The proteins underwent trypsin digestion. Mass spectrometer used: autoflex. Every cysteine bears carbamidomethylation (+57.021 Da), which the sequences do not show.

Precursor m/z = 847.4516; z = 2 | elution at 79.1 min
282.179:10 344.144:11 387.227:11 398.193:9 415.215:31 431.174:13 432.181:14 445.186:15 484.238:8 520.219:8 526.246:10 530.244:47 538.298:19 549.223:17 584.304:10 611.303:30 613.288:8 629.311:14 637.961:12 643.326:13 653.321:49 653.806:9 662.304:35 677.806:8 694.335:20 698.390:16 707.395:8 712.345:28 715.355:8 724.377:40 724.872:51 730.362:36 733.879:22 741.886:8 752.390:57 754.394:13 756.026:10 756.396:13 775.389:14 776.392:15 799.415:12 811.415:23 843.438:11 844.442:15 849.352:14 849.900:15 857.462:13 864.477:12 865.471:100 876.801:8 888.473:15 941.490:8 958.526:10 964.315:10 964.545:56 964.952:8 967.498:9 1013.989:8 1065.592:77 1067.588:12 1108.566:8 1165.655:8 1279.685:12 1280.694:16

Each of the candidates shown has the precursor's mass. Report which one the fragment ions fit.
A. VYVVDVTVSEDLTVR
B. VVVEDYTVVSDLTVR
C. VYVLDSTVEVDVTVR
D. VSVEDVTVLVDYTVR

The answer is VSVEDVTVLVDYTVR, option D.

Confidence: 0.99
Ions assigned: 344.144 [internal-VED] | 415.215 [b4] | 431.174 [internal-SVED] | 530.244 [b5] | 538.298 [y4] | 611.303 [b6-H2O] | 629.311 [b6] | 653.321 [y5] | 712.345 [b7-H2O] | 730.362 [b7] | 752.390 [y6] | 754.394 [y13 2+] | 811.415 [b8-H2O] | 865.471 [y7] | 964.545 [y8] | 1065.592 [y9] | 1279.685 [y11] | 1280.694 [y11 iso1]